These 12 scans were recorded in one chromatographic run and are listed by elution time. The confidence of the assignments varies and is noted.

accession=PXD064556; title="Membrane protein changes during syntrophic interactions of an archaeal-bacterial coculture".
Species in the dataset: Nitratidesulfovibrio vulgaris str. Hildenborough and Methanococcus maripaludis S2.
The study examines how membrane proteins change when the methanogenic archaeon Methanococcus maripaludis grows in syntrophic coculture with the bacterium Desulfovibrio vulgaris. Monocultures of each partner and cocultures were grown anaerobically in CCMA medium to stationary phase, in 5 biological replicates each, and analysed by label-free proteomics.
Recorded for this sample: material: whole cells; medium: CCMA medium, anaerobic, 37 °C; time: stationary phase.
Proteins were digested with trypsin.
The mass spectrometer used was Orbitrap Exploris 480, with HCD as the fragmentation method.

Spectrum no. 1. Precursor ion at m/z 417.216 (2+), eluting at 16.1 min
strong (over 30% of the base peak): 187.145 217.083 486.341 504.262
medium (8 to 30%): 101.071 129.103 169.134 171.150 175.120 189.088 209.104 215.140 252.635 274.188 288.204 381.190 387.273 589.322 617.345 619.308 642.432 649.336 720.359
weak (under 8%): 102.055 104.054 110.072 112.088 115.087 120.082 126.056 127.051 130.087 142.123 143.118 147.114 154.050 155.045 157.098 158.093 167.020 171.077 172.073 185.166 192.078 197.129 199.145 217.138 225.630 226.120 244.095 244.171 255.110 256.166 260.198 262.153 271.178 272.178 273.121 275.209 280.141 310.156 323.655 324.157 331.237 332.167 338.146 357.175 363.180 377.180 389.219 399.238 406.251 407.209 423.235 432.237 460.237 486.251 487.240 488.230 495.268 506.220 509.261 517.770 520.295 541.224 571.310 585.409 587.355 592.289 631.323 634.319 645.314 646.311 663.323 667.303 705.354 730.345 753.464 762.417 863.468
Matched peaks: 102.055 -> imm E, 104.054 -> imm M, 112.088 -> imm R-NH3, 158.093 -> y1-NH3, 175.120 -> y1, 189.088 -> a2, 217.083 -> b2, 252.635 -> y4^2, 407.209 -> y3, 486.251 -> y4-H2O, 487.240 -> y4-NH3, 504.262 -> y4, 617.345 -> y5
Putative peptide: SEIPTMR - highly likely, 85% / anything else - less likely, 15%
PTMs: none; Theoretical neutral mass: 832.4113 Da; Explained intensity: 33%; Backbone bonds with an ion: 4 of 6; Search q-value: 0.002; Protein's organism: Nitratidesulfovibrio vulgaris
Likely co-fragmented peptide: AHATPQGVVVLR/3 at m/z 416.58, with 209.104 -> b2, 280.141 -> b3, 288.204 -> y2, 381.190 -> b4, 387.273 -> y3, 486.341 -> y4, 585.409 -> y5, 642.432 -> y6, 663.323 -> b7

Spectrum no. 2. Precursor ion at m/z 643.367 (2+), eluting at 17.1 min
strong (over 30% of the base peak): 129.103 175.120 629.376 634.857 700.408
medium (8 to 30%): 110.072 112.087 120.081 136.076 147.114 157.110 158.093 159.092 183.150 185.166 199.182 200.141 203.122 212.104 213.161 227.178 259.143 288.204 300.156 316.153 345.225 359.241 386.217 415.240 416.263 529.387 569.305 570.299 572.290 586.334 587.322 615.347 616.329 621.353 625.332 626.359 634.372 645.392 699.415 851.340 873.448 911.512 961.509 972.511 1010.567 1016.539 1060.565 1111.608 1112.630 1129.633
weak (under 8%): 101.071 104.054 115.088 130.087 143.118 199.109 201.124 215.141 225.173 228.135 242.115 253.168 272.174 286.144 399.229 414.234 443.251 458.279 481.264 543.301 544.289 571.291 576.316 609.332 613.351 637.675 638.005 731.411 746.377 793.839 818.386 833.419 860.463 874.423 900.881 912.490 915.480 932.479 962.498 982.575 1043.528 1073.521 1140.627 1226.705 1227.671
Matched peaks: 112.087 -> imm R-NH3, 157.110 -> y1-H2O, 158.093 -> y1-NH3, 175.120 -> y1, 253.168 -> b2-NH3, 259.143 -> y2-NH3, 399.229 -> b7^2, 458.279 -> b4, 569.305 -> b5-H2O, 570.299 -> b5-NH3, 586.334 -> y5, 587.322 -> b5, 634.857 -> precursor-NH3^2, 699.415 -> y6, 700.408 -> b6, 911.512 -> b8, 915.480 -> y8, 982.575 -> a9, 1010.567 -> b9, 1016.539 -> y9, 1111.608 -> b10, 1129.633 -> y10
Putative peptide: RITSEIPNVTR - almost certain, 99%
PTMs: none; Theoretical neutral mass: 1284.7150 Da; Explained intensity: 34%; Backbone bonds with an ion: 10 of 10; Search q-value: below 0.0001; Protein's organism: Methanococcus maripaludis

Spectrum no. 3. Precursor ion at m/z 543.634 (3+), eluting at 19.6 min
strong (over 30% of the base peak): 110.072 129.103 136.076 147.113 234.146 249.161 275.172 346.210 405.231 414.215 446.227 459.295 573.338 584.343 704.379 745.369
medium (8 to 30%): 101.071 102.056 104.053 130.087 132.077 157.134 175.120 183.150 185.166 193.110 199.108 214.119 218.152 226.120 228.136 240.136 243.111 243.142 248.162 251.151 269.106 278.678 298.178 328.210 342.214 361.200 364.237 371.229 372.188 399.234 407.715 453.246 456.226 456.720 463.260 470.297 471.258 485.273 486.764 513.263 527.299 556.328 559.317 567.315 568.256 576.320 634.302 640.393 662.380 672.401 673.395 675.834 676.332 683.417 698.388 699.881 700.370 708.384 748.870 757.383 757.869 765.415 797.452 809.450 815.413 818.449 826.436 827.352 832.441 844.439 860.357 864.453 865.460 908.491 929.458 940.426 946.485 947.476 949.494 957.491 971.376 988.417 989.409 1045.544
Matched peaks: 101.071 -> imm Q, 102.056 -> imm E, 104.053 -> imm M, 129.103 -> y1-H2O, 130.087 -> y1-NH3, 147.113 -> y1, 214.119 -> b2, 218.152 -> y2, 275.172 -> y3, 342.214 -> b3, 346.210 -> y4, 371.229 -> internal KEI, 372.188 -> internal NKE, 399.234 -> b7^2, 453.246 -> b4-H2O, 459.295 -> y5, 463.260 -> b8^2, 470.297 -> internal KEIV, 471.258 -> b4, 485.273 -> internal NKEI, 567.315 -> b5-NH3, 573.338 -> y6, 584.343 -> b5, 683.417 -> b6, 699.881 -> y13-NH3^2, 704.379 -> y7, 708.384 -> y13^2, 765.415 -> y14^2, 797.452 -> b7, 815.413 -> y8-NH3, 832.441 -> y8, 908.491 -> b8-NH3, 929.458 -> y9-NH3, 946.485 -> y9, 1045.544 -> y10
Putative peptide: VNKEIVNQMNLAGAK - almost certain, 99%
PTMs: none; Theoretical neutral mass: 1627.8716 Da; Explained intensity: 43%; Backbone bonds with an ion: 14 of 14; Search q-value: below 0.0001; Protein's organism: Nitratidesulfovibrio vulgaris

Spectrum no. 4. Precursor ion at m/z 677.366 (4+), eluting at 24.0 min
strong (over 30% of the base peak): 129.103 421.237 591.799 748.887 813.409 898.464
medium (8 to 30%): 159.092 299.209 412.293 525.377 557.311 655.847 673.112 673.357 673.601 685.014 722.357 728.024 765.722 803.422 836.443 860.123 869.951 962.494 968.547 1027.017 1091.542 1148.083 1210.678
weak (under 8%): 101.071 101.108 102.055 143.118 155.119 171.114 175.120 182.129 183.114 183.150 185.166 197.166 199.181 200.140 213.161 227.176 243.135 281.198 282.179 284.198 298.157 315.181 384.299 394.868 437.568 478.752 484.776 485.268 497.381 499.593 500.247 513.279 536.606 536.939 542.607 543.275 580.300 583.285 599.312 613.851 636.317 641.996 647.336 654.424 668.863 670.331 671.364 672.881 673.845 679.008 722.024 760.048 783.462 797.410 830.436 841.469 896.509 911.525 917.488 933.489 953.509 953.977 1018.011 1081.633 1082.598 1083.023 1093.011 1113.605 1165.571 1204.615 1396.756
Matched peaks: 101.071 -> imm Q, 101.108 -> a1, 102.055 -> imm E, 143.118 -> internal AV-CO, 159.092 -> imm W, 171.114 -> internal AV, 175.120 -> y1, 182.129 -> b2-H2O, 183.114 -> b2-NH3, 185.166 -> internal VL-CO, 199.181 -> internal LL-CO, 200.140 -> b2, 213.161 -> internal VL, 227.176 -> internal LL, 243.135 -> internal LE, 281.198 -> b3-H2O, 282.179 -> b3-NH3, 284.198 -> internal AVL, 299.209 -> b3, 315.181 -> internal WK, 384.299 -> a4, 394.868 -> y11^3, 412.293 -> b4, 421.237 -> y8^2, 437.568 -> y12^3, 478.752 -> y9^2, 484.776 -> b9^2, 497.381 -> a5, 499.593 -> y13^3, 513.279 -> y5, 525.377 -> b5, 542.607 -> y14^3, 543.275 -> y10^2, 557.311 -> internal IEWK, 580.300 -> y15^3, 583.285 -> y11-NH3^2, 591.799 -> y11^2, 599.312 -> y16^3, 641.996 -> y17^3, 647.336 -> y12-NH3^2, 654.424 -> b6, 655.847 -> y12^2, 673.112 -> precursor-NH3^4, 673.357 -> precursor-NH3^4+i, 685.014 -> y18^3, 728.024 -> y19^3, 748.887 -> y13^2, 765.722 -> y20^3, 783.462 -> b7, 803.422 -> y21^3, 813.409 -> y14^2, 836.443 -> y22^3, 841.469 -> y8, 860.123 -> y23^3, 869.951 -> y15^2, 898.464 -> y16^2, 911.525 -> b8, 933.489 -> b16^2, 953.977 -> y17-NH3^2, 962.494 -> y17^2, 968.547 -> b9, 1018.011 -> y18-H2O^2, 1027.017 -> y18^2, 1081.633 -> b10, 1083.023 -> y19-NH3^2, 1091.542 -> y19^2, 1148.083 -> y20^2, 1165.571 -> y11-NH3, 1204.615 -> y21^2, 1210.678 -> b11, 1396.756 -> b12
Putative peptide: KAVLLEEQGIEWKPEDTARPSGPR - almost certain, 99%
PTMs: none; Theoretical neutral mass: 2705.4137 Da; Explained intensity: 81%; Backbone bonds with an ion: 18 of 23; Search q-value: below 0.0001; Protein's organism: Nitratidesulfovibrio vulgaris

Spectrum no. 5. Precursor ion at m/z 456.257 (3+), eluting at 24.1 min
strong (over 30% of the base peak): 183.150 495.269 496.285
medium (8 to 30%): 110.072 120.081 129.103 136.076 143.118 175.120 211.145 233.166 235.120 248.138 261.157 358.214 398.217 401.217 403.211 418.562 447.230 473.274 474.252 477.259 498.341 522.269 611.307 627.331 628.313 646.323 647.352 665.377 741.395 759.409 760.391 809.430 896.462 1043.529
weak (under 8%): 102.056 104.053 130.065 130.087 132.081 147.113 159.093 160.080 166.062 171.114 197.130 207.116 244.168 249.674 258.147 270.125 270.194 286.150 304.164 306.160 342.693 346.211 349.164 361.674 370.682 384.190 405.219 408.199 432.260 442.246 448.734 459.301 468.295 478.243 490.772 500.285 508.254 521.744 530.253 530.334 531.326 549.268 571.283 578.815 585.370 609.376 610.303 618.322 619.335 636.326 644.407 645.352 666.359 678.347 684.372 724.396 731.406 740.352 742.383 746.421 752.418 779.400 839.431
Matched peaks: 110.072 -> imm H, 120.081 -> imm F, 129.103 -> y1-H2O, 130.087 -> y1-NH3, 143.118 -> internal GL-CO, 147.113 -> y1, 171.114 -> internal GL, 183.150 -> a2, 211.145 -> b2, 235.120 -> internal PH, 248.138 -> y4^2, 258.147 -> internal SGL, 261.157 -> y2, 349.164 -> internal PHN, 358.214 -> internal PIF, 398.217 -> y3, 405.219 -> y8^2, 418.562 -> y12^3, 448.734 -> y9^2, 477.259 -> y4-H2O, 478.243 -> y4-NH3, 495.269 -> y4, 522.269 -> y10^2, 578.815 -> y11^2, 665.377 -> y6, 684.372 -> b7-H2O, 741.395 -> b8-H2O, 759.409 -> b8, 809.430 -> y8, 896.462 -> y9, 1043.529 -> y10
Putative peptide: IPIFSGSGLPHNK - almost certain, 99%
PTMs: none; Theoretical neutral mass: 1365.7405 Da; Explained intensity: 52%; Backbone bonds with an ion: 11 of 12; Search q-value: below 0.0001; Protein's organism: Methanococcus maripaludis
Likely co-fragmented peptide: EWNEGKVPHVFVPER/4 at m/z 456.49, with 175.120 -> y1, 304.164 -> y2, 401.217 -> y3, 500.285 -> y4, 647.352 -> y5, 746.421 -> y6

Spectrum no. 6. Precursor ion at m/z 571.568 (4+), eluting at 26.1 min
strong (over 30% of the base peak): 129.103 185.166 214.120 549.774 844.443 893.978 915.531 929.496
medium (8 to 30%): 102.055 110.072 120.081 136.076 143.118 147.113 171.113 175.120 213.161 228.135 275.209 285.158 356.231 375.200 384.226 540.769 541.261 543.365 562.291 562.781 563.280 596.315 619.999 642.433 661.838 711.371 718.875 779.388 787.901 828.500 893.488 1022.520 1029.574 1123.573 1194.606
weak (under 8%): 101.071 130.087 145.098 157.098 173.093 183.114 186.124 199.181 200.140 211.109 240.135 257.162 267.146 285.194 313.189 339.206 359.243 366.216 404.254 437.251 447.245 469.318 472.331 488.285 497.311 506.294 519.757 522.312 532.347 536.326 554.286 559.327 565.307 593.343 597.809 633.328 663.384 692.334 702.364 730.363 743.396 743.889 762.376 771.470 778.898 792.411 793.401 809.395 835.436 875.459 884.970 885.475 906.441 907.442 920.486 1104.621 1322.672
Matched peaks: 102.055 -> imm E, 110.072 -> imm H, 129.103 -> y1-H2O, 130.087 -> y1-NH3, 143.118 -> internal VA-CO, 145.098 -> internal AT-CO, 147.113 -> y1, 157.098 -> internal VG, 171.113 -> internal VA, 173.093 -> internal AT, 185.166 -> a2, 213.161 -> b2, 214.120 -> internal VGG, 228.135 -> internal GVA, 267.146 -> internal IH(+15.99), 275.209 -> y2, 285.158 -> internal GGVA, 313.189 -> internal VGGV, 366.216 -> internal VIH(+15.99), 375.200 -> y9^3, 404.254 -> y3, 437.251 -> internal AVIH(+15.99), 447.245 -> y7^2, 469.318 -> a6, 497.311 -> b6, 532.347 -> y4, 536.326 -> b12-H2O^2, 562.291 -> y9^2, 596.315 -> y16^3, 597.809 -> y10^2, 619.999 -> y17^3, 633.328 -> y11^2, 661.838 -> y12^2, 663.384 -> y5, 702.364 -> y13-H2O^2, 711.371 -> y13^2, 778.898 -> y14-H2O^2, 779.388 -> y14-NH3^2, 787.901 -> y14^2, 835.436 -> y15-H2O^2, 844.443 -> y15^2, 884.970 -> y16-H2O^2, 885.475 -> y16-H2O^2+i, 893.488 -> y7, 893.978 -> y16^2, 920.486 -> y17-H2O^2, 929.496 -> y17^2, 1022.520 -> y8, 1123.573 -> y9, 1194.606 -> y10, 1322.672 -> y12
Putative peptide: LVGGVAVIH(+15.99)VGAATETEMKEKK - almost certain, 99%
PTMs: oxidation on H9; Theoretical neutral mass: 2282.2304 Da; Explained intensity: 61%; Backbone bonds with an ion: 17 of 21; Protein's organism: Nitratidesulfovibrio vulgaris

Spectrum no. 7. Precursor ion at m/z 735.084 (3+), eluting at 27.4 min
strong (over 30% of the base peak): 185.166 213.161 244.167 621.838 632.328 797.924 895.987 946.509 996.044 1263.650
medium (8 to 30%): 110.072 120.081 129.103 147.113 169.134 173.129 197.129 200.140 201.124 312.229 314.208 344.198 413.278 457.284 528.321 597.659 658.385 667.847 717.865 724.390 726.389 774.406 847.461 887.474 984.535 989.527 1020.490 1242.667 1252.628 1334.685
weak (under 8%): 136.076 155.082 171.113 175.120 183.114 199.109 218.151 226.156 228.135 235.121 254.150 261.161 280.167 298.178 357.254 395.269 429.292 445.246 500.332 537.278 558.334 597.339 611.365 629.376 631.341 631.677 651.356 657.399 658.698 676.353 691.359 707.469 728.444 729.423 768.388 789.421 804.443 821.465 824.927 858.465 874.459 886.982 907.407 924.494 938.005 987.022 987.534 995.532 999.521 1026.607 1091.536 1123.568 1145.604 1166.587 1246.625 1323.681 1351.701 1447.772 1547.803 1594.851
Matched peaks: 110.072 -> imm H, 120.081 -> imm F, 129.103 -> y1-H2O, 147.113 -> y1, 155.082 -> internal PG, 169.134 -> internal PV-CO, 171.113 -> internal TP-CO, 173.129 -> internal VT-CO, 183.114 -> internal VT-H2O, 185.166 -> a2, 197.129 -> internal PV, 199.109 -> internal TP, 201.124 -> internal VT, 213.161 -> b2, 226.156 -> y2-H2O, 244.167 -> y2, 261.161 -> internal FL, 280.167 -> internal VTP-H2O, 298.178 -> internal VTP, 312.229 -> b3, 314.208 -> internal IVT, 344.198 -> internal PVF, 357.254 -> y3, 395.269 -> b4-H2O, 413.278 -> b4, 445.246 -> internal TPVF, 457.284 -> internal PVFL, 528.321 -> internal PVFLA, 631.341 -> y17^3, 631.677 -> y17^3+i, 632.328 -> y11^2, 667.847 -> y12^2, 724.390 -> y13^2, 797.924 -> y14^2, 847.461 -> y15^2, 858.465 -> y7, 886.982 -> y16-H2O^2, 887.474 -> y16-NH3^2, 895.987 -> y16^2, 946.509 -> y17^2, 987.534 -> y18-NH3^2, 995.532 -> y8, 996.044 -> y18^2, 1166.587 -> y10, 1246.625 -> y11-NH3, 1263.650 -> y11, 1334.685 -> y12, 1447.772 -> y13, 1594.851 -> y14
Putative peptide: VIVTPVFLAPGNHTERDIPK - almost certain, 99%
PTMs: none; Theoretical neutral mass: 2202.2161 Da; Explained intensity: 70%; Backbone bonds with an ion: 14 of 19; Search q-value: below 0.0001; Protein's organism: Methanococcus maripaludis

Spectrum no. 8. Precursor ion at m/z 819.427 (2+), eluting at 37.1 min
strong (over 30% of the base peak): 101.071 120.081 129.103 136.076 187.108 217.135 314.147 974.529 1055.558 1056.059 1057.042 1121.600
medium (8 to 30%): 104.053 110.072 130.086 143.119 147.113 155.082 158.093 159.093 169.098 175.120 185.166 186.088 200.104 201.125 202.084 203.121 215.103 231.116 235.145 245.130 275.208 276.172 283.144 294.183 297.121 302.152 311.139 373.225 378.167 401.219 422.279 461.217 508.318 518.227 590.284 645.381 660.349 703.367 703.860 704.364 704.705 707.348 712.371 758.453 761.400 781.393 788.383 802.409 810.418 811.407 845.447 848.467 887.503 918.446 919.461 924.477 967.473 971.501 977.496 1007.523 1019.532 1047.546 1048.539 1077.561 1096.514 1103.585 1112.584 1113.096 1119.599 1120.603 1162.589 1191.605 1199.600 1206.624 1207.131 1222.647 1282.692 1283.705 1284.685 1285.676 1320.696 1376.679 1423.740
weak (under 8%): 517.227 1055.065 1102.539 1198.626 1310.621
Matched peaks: 110.072 -> imm H, 120.081 -> imm F, 129.103 -> y1-H2O, 130.086 -> y1-NH3, 147.113 -> y1, 187.108 -> a2, 215.103 -> b2, 276.172 -> y2-H2O, 294.183 -> y2, 508.318 -> y4, 517.227 -> b5, 645.381 -> y5, 703.367 -> y12-H2O^2, 703.860 -> y12-NH3^2, 712.371 -> y12^2, 758.453 -> y6, 810.418 -> precursor-H2O^2, 887.503 -> y7, 974.529 -> y8, 1103.585 -> y9-H2O, 1121.600 -> y9, 1222.647 -> y10, 1423.740 -> y12
Putative peptide: DVSNTFSELHTIFK - highly likely, 90%
PTMs: none; Theoretical neutral mass: 1636.8097 Da; Explained intensity: 31%; Backbone bonds with an ion: 10 of 13; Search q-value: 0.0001; Protein's organism: Methanococcus maripaludis
Likely co-fragmented peptide: NAQFPFGVGMLPANTRPGSPTGGGNFYIFKK/4 at m/z 818.42, with 186.088 -> b2, 275.208 -> y2, 314.147 -> b3, 422.279 -> y3, 461.217 -> b4, 918.446 -> b9

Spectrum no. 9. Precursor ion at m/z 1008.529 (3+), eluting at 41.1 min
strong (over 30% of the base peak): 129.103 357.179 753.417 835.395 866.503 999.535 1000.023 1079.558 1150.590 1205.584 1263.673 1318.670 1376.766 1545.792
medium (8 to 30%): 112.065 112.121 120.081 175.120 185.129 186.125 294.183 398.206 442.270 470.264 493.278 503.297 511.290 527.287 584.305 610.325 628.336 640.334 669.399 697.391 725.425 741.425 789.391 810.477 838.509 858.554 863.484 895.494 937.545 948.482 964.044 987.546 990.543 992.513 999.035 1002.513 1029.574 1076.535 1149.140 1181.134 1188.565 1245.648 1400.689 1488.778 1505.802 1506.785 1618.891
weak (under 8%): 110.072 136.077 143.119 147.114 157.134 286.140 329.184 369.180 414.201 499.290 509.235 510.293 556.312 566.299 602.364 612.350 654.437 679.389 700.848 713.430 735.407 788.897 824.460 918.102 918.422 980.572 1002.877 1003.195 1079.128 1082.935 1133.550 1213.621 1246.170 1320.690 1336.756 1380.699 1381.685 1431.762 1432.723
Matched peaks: 110.072 -> imm H, 120.081 -> imm F, 143.119 -> a2, 175.120 -> y1, 369.180 -> b4-H2O, 654.437 -> y6, 964.044 -> y19^2, 1002.513 -> precursor-H2O^3, 1029.574 -> y20^2, 1149.140 -> y23-CH4SO^2, 1181.134 -> y23^2, 1245.648 -> y24^2, 1380.699 -> b27-H2O^2
Putative peptide: GLTDFEGM(+15.99)VMGSVAHGVLHQSTVPVLVAR - about even, 55% / anything else - about even, 45%

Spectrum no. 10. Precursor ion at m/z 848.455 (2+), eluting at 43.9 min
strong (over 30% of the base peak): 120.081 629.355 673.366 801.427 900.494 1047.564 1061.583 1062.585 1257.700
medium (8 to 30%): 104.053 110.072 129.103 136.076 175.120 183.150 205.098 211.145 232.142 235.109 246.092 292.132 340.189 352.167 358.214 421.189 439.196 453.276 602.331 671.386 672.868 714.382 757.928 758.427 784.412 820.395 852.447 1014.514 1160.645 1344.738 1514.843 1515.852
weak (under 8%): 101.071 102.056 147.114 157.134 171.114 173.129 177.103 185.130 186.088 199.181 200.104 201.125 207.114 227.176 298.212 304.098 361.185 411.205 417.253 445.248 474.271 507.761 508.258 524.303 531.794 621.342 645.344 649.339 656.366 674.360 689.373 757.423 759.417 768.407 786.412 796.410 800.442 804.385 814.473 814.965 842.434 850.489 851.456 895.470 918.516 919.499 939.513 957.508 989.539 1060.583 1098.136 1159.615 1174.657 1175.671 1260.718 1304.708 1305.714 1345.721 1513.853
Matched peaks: 101.071 -> imm Q, 102.056 -> imm E, 120.081 -> imm F, 175.120 -> y1, 177.103 -> a2, 183.150 -> internal PL-CO, 200.104 -> internal QA, 205.098 -> b2, 207.114 -> internal FS-CO, 211.145 -> internal PL, 232.142 -> y2, 235.109 -> internal FS, 292.132 -> internal GFS, 352.167 -> b3, 358.214 -> internal PLF, 361.185 -> y3, 411.205 -> a4, 421.189 -> b4-H2O, 439.196 -> b4, 445.248 -> internal FSPL, 474.271 -> y4, 602.331 -> y5, 621.342 -> a6, 629.355 -> y11^2, 649.339 -> b6, 672.868 -> y12^2, 673.366 -> y6, 768.407 -> a7, 796.410 -> b7, 801.427 -> y7, 895.470 -> b8, 900.494 -> y8, 1047.564 -> y9, 1160.645 -> y10, 1257.700 -> y11, 1344.738 -> y12
Putative peptide: FGFSPLFVQAQLEGR - almost certain, 99%
PTMs: none; Theoretical neutral mass: 1694.8780 Da; Explained intensity: 52%; Backbone bonds with an ion: 13 of 14; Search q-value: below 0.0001; Protein's organism: Nitratidesulfovibrio vulgaris
Likely co-fragmented peptide: GGMAGGGQLLALPIELPLHPAELER/3 at m/z 847.14, with 246.092 -> b3, 714.382 -> y6, 1061.583 -> y9, 1174.657 -> y10, 1513.853 -> y13

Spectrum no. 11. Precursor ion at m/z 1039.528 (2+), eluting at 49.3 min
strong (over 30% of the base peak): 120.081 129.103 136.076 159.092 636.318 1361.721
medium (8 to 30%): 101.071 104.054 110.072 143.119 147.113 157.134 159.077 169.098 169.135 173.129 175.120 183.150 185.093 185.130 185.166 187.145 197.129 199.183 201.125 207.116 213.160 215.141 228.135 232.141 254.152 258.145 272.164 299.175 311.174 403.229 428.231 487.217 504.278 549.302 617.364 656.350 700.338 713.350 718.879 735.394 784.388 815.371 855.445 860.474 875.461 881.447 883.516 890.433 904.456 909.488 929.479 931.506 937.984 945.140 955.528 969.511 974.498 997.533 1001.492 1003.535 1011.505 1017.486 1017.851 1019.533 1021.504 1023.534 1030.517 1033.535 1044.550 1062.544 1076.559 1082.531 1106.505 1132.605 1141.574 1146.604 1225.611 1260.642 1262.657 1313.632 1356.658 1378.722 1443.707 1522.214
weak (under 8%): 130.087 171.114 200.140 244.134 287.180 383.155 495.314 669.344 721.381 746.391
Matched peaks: 101.071 -> imm Q, 104.054 -> imm M, 129.103 -> y1-H2O, 130.087 -> y1-NH3, 147.113 -> y1, 258.145 -> b3, 487.217 -> b5, 636.318 -> y6, 735.394 -> y7, 1019.533 -> y10, 1030.517 -> precursor-H2O^2, 1132.605 -> y11, 1361.721 -> y13
Putative peptide: GSLNDMVTQLGNLVSTAETK - highly likely, 90%
PTMs: none; Theoretical neutral mass: 2077.0361 Da; Explained intensity: 23%; Backbone bonds with an ion: 8 of 19; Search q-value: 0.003; Protein's organism: Nitratidesulfovibrio vulgaris

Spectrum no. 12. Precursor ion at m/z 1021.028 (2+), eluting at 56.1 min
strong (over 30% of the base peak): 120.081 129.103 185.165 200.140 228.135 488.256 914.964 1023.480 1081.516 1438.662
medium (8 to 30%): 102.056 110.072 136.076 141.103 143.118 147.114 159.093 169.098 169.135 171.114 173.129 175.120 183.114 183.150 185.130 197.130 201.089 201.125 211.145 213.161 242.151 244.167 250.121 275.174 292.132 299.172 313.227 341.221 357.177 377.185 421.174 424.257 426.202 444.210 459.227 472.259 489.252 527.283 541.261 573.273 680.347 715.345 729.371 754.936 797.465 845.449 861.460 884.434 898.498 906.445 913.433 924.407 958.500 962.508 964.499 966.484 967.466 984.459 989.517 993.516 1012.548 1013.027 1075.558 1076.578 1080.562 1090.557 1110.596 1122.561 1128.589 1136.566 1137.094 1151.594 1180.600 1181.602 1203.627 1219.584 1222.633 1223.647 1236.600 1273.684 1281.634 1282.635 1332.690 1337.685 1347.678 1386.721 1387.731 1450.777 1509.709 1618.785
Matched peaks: 102.056 -> imm E, 120.081 -> imm F, 129.103 -> y1-H2O, 136.076 -> imm Y, 147.114 -> y1, 200.140 -> a2, 228.135 -> b2, 244.167 -> y2, 357.177 -> b3, 424.257 -> y4-CH4SO, 426.202 -> b4-H2O, 444.210 -> b4, 488.256 -> y4, 573.273 -> b5-H2O, 797.465 -> y7-CH4SO, 861.460 -> y7, 962.508 -> y8, 1180.600 -> b10, 1181.602 -> b10+i, 1273.684 -> y11-CH4SO, 1337.685 -> y11, 1450.777 -> y12
Putative peptide: NIESFIDFITPYLPM(+15.99)PK - almost certain, 99%
PTMs: oxidation on M15; Theoretical neutral mass: 2040.0278 Da; Explained intensity: 29%; Backbone bonds with an ion: 10 of 16; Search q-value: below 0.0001; Protein's organism: Methanococcus maripaludis